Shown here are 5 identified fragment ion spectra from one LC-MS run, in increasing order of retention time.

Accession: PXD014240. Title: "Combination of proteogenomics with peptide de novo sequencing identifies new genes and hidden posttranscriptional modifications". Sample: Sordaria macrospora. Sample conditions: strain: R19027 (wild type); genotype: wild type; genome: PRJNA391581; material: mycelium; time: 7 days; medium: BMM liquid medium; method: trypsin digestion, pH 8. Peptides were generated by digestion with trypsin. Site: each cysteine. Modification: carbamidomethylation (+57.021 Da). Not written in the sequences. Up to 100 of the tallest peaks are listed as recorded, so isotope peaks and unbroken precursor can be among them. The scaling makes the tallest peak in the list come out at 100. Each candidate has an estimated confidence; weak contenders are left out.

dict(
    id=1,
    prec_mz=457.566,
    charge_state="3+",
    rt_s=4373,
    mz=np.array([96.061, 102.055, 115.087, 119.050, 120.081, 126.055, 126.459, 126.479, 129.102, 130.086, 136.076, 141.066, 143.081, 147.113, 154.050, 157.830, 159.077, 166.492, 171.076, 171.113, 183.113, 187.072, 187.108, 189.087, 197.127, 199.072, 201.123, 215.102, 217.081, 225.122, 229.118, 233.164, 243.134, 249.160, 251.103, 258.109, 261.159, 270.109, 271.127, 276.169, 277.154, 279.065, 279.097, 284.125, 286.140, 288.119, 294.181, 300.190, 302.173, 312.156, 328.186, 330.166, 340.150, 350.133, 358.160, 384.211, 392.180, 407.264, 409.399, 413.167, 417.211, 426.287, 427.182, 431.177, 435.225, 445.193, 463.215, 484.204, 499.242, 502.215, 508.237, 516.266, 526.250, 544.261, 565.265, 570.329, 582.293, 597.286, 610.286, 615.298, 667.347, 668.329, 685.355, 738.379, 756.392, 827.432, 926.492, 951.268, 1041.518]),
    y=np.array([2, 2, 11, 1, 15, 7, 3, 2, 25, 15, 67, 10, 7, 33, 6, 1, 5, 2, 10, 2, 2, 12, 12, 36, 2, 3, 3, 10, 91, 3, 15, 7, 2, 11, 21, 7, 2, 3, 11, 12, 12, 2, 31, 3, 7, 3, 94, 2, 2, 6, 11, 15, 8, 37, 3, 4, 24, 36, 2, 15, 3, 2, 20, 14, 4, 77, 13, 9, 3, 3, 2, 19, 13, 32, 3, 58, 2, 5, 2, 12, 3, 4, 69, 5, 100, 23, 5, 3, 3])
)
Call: SEIDVAADYLFK - confident, 99%
Intensity explained: 88%
Source protein: Uncharacterized protein (SMACR_01267, A0A8S9A063)
Protein positions: 291-302
Observed mass: 1369.676 Da
Ions assigned: immonium E at 102.055, int. AA-CO at 115.087, immonium F at 120.081, y(1)-H2O at 129.102, y(1)-NH3 at 130.086, immonium Y at 136.076, int. AA at 143.081, y(1) at 147.113, int. AD-CO at 159.077, int. VA at 171.113, int. AD at 187.072, int. DV-CO at 187.108, a(2) at 189.087, b(2)-H2O at 199.072, int. ID-CO at 201.123, int. DV at 215.102, b(2) at 217.081, int. EI-H2O at 225.122, int. ID at 229.118, int. LF-CO at 233.164, int. EI at 243.134, int. DY-CO at 251.103, int. AAD at 258.109, int. LF at 261.159, y(2)-H2O at 276.169, y(2)-NH3 at 277.154, int. DY at 279.097, int. DVA at 286.140, y(2) at 294.181, a(3) at 302.173, b(3)-H2O at 312.156, int. IDV at 328.186, b(3) at 330.166, int. EID-H2O at 340.150, int. ADY at 350.133, int. EID at 358.160, int. DYL at 392.180, y(3) at 407.264, b(4)-H2O at 427.182, b(4) at 445.193, int. ADYL at 463.215, a(5) at 516.266, b(5)-H2O at 526.250, b(5) at 544.261, y(4) at 570.329, b(6)-H2O at 597.286, b(6) at 615.298, y(5)-H2O at 667.347, b(7)-H2O at 668.329, y(5) at 685.355, y(6)-H2O at 738.379, y(6) at 756.392, y(7) at 827.432, y(8) at 926.492, y(9) at 1041.518

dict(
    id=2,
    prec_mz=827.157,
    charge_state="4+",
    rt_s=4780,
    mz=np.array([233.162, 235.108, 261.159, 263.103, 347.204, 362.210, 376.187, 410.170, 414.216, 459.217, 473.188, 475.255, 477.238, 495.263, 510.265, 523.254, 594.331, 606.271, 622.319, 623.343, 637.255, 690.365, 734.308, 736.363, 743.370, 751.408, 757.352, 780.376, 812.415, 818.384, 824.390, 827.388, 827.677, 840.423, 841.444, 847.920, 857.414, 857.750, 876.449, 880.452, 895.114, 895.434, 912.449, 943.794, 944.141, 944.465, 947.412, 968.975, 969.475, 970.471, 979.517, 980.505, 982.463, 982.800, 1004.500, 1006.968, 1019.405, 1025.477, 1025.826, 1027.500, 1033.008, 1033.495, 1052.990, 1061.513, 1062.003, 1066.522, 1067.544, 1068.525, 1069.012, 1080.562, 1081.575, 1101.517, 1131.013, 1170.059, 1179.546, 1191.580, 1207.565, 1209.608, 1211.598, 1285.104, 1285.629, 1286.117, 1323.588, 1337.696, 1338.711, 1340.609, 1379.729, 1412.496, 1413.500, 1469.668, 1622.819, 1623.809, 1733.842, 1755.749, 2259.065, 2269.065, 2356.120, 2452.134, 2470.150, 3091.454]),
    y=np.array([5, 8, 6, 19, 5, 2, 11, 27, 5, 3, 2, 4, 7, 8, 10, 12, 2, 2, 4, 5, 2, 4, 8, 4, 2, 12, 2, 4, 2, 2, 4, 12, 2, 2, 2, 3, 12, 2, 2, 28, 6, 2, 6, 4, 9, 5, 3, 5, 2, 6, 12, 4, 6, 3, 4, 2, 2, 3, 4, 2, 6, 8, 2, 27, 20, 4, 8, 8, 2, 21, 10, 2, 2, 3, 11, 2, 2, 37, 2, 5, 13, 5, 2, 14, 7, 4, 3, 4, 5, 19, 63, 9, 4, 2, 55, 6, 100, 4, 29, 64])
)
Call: TIFDFIVNPHGPSEEPGMKETVEQLYATR - confident, 99%
Intensity explained: 68%
Source protein: Serine/threonine-protein kinase RIO1 (SMACR_04534, A0A8S8ZPC0)
Protein positions: 417-445
Observed mass: 3304.599 Da
Ions assigned: int. IF-CO at 233.162, int. YA at 235.108, int. IF at 261.159, int. FD at 263.103, y(3) at 347.204, b(3) at 362.210, int. IFD at 376.187, int. FDF at 410.170, int. PGMK at 414.216, b(4)-H2O at 459.217, int. DFIV at 475.255, b(4) at 477.238, y(4) at 510.265, int. IFDF at 523.254, y(5) at 623.343, y(6) at 751.408, y(15) 2+ at 876.449, y(7) at 880.452, y(25) 3+ at 943.794, y(8) at 979.517, y(18) 2+ at 1033.008, y(19)-NH3 2+ at 1052.990, y(19) 2+ at 1061.513, y(9) at 1080.562, y(9) iso1 at 1081.575, y(21)-NH3 2+ at 1170.059, y(10)-H2O at 1191.580, y(10) at 1209.608, y(23) 2+ at 1285.104, y(11) at 1337.696, y(14) at 1622.819, y(14) iso1 at 1623.809, y(15)-H2O at 1733.842, y(20) at 2259.065, y(21) at 2356.120, y(22)-H2O at 2452.134, y(22) at 2470.150, y(27) at 3091.454

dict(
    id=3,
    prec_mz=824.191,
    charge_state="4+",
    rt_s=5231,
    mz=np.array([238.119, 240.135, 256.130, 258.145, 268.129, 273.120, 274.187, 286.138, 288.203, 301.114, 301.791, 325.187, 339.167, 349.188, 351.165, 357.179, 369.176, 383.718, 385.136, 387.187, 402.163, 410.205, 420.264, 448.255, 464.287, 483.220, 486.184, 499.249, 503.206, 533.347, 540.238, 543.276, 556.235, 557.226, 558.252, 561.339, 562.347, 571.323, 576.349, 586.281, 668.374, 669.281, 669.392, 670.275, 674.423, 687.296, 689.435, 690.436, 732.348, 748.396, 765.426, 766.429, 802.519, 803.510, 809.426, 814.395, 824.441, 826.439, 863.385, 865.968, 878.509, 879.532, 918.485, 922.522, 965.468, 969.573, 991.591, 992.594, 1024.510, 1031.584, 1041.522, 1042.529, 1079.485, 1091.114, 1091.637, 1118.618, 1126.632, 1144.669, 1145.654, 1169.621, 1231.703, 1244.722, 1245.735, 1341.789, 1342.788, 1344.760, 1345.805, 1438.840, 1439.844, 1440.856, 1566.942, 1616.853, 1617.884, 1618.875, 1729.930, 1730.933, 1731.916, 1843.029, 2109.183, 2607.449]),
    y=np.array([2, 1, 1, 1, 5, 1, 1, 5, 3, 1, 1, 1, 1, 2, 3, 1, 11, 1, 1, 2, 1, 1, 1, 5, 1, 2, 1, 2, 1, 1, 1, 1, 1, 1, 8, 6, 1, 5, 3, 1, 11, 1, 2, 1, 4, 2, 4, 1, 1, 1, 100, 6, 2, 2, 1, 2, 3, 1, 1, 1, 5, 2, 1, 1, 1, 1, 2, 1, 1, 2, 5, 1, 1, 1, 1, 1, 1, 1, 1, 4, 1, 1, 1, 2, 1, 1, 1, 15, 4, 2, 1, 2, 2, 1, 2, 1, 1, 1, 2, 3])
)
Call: [Acetyl]-AATTNGEPSATAASLDNIKPPPGVIIPPPGEIR - probable, 90%
Intensity explained: 73%
Source protein: SURP motif domain-containing protein (SMACR_06804, A0A8S8ZI77)
Protein positions: 2-34
Observed mass: 3292.735 Da
Ions assigned: int. PSA-H2O at 238.119, int. PSA at 256.130, a(3) at 258.145, b(3)-H2O at 268.129, int. TNG at 273.120, b(3) at 286.138, y(2) at 288.203, int. NGE at 301.114, int. PPPG at 349.188, int. PSAT at 357.179, b(4)-H2O at 369.176, b(4) at 387.187, int. TNGE at 402.163, int. PPPGV at 448.255, int. PPGVI at 464.287, b(5)-H2O at 483.220, int. PSATAA at 499.249, b(6)-H2O at 540.238, b(6) at 558.252, int. PPPGVI at 561.339, int. PPPGVI iso1 at 562.347, y(5) at 571.323, y(6) at 668.374, b(7)-H2O at 669.281, b(7)-NH3 at 670.275, b(7) at 687.296, y(7)-NH3 at 748.396, y(7) at 765.426, y(7) iso1 at 766.429, y(8) at 878.509, y(9) at 991.591, y(9) iso1 at 992.594, y(12) at 1244.722, y(12) iso1 at 1245.735, y(13) at 1341.789, y(13) iso1 at 1342.788, y(14) at 1438.840, y(14) iso1 at 1439.844, y(14) iso2 at 1440.856, y(15) at 1566.942, y(20) at 2109.183, y(26) at 2607.449

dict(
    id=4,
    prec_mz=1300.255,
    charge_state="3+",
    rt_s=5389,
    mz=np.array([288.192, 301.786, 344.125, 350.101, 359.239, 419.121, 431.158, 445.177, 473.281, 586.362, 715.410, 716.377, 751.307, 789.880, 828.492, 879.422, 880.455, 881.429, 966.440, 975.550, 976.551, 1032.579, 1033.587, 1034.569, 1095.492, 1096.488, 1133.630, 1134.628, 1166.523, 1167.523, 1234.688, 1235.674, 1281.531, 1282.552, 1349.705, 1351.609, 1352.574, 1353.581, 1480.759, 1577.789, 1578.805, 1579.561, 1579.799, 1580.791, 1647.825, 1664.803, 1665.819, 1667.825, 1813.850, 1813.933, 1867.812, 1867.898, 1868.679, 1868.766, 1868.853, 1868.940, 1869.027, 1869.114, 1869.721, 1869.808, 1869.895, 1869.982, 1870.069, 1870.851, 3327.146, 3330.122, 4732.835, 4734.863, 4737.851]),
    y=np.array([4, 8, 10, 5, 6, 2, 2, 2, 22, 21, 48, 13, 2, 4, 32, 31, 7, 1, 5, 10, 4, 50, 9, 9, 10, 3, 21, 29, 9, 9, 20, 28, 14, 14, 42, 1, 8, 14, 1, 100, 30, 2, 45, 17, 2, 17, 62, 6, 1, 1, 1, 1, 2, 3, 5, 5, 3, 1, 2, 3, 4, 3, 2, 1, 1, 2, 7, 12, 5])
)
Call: KSDASNLYSEADASM[Oxidation]DSLEGFSPMDTTGFIEINAIR - confident, 99%
Intensity explained: 73%
Source protein: Argininosuccinate synthase (SMACR_05724, A0A8S9A3T6)
Protein positions: 368-403
Observed mass: 3897.743 Da
Ions assigned: int. PMD at 344.125, int. SM[Oxidation]D at 350.101, y(3) at 359.239, int. SPMD at 431.158, int. PMDT at 445.177, y(4) at 473.281, y(5) at 586.362, y(6) at 715.410, y(7) at 828.492, b(8) at 879.422, b(9) at 966.440, y(8) at 975.550, y(8) iso1 at 976.551, y(9) at 1032.579, y(9) iso1 at 1033.587, b(10) at 1095.492, b(10) iso1 at 1096.488, y(10) at 1133.630, y(10) iso1 at 1134.628, b(11) at 1166.523, b(11) iso1 at 1167.523, y(11) at 1234.688, b(12) at 1281.531, y(12) at 1349.705, b(13) at 1352.574, y(13) at 1480.759, y(14) at 1577.789, y(14) iso1 at 1578.805, y(14) iso2 at 1579.799, y(14) iso3 at 1580.791, y(15)-NH3 at 1647.825, y(15) at 1664.803, y(17) at 1868.940

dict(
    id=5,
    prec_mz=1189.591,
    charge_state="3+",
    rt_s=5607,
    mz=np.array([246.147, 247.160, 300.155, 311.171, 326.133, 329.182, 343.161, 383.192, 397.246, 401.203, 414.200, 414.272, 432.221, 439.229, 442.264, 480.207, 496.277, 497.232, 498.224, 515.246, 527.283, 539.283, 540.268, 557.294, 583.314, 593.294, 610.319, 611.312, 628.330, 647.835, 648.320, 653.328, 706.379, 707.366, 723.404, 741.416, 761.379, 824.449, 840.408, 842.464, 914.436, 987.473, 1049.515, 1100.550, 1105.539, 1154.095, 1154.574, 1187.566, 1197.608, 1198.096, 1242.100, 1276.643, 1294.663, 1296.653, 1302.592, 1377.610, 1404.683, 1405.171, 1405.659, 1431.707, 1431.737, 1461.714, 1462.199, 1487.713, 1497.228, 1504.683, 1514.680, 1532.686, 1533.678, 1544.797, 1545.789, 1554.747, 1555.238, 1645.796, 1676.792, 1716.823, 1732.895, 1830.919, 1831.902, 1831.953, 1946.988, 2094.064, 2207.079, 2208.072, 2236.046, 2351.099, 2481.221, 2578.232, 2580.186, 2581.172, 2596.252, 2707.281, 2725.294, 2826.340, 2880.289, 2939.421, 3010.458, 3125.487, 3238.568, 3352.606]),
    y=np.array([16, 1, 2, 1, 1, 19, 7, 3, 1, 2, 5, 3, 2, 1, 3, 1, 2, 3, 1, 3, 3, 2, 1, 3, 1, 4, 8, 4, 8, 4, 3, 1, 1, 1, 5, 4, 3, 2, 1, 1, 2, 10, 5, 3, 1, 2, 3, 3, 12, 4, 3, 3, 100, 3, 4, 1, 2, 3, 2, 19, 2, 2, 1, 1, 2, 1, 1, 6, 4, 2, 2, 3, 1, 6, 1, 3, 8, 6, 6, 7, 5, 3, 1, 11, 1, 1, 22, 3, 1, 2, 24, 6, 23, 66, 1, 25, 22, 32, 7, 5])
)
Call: TINIDALTEDSSVNFDVSTLHPPLPEISEADAR - confident, 99%
Intensity explained: 78%
Source protein: Actin-related protein 2/3 complex subunit 5 (SMACR_09493, A0A8S8Z9M2)
Protein positions: 137-169
Observed mass: 3565.751 Da
Ions assigned: int. IDA at 300.155, b(3)-H2O at 311.171, b(3) at 329.182, int. NID at 343.161, int. DALT at 401.203, int. NIDA at 414.200, a(4) at 414.272, y(4) at 432.221, int. STLH at 439.229, b(4) at 442.264, b(5)-H2O at 539.283, b(5)-NH3 at 540.268, b(5) at 557.294, b(6)-H2O at 610.319, b(6) at 628.330, y(12) 2+ at 647.835, y(13)-H2O 2+ at 707.366, b(7)-H2O at 723.404, b(7) at 741.416, y(7) at 761.379, b(8)-H2O at 824.449, b(8) at 842.464, y(9) at 987.473, y(10) at 1100.550, y(21) 2+ at 1154.095, y(11) at 1197.608, y(12)-H2O at 1276.643, y(12) at 1294.663, y(26)-H2O 2+ at 1404.683, y(13) at 1431.737, y(27)-NH3 2+ at 1461.714, y(28)-NH3 2+ at 1497.228, y(14) at 1544.797, y(14) iso1 at 1545.789, y(29)-NH3 2+ at 1554.747, y(29)-NH3 2+ iso1 at 1555.238, y(31) 2+ at 1676.792, y(16) at 1732.895, y(17) at 1831.953, y(18) at 1946.988, y(19) at 2094.064, y(20) at 2208.072, y(23) at 2481.221, y(24)-H2O at 2578.232, y(24) at 2596.252, y(25)-H2O at 2707.281, y(25) at 2725.294, y(26) at 2826.340, y(27) at 2939.421, y(28) at 3010.458, y(29) at 3125.487, y(30) at 3238.568, y(31) at 3352.606